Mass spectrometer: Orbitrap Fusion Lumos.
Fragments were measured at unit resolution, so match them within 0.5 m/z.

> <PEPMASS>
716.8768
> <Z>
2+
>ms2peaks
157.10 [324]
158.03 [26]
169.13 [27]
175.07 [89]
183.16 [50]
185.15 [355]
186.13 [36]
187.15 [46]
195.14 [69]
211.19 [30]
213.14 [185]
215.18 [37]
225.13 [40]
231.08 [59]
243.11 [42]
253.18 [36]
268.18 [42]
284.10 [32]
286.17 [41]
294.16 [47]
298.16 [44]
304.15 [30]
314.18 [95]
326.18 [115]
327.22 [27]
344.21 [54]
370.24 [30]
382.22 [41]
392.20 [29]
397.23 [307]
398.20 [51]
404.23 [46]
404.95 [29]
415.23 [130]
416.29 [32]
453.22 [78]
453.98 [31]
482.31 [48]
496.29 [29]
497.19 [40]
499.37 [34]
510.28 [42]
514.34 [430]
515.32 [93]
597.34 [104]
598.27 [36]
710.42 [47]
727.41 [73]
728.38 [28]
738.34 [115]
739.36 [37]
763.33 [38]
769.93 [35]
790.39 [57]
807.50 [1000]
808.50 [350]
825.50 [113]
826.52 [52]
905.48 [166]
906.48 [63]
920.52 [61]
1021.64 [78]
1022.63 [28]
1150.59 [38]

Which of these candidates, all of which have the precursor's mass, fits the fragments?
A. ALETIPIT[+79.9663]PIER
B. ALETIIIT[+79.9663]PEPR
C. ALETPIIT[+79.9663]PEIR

Option: A; peptide: ALETIPIT[+79.9663]PIER. Matching b and y ions: 11 for A, 6 for B and 8 for C.

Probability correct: 0.99
Peaks accounted for: y1 = 175.07; y2 = 304.15; y4 = 514.34; y7 = 905.48; y7^2 = 453.22; b2 = 185.15; b3 = 314.18; b4 = 415.23; b7 = 738.34; y4-18 = 496.29; y5-98 = 597.34; y6-18 = 790.39; y7-98 = 807.50; y8-98 = 920.52; y9-98 = 1021.64; y10-98 = 1150.59; b4-18 = 397.23; b5-18 = 510.28; a2 = 157.10; b4 M+1 = 416.29; y4 M+1 = 515.32; y5-98 M+1 = 598.27; b7 M+1 = 739.36; y7 M+1 = 906.48; y9-98 M+1 = 1022.63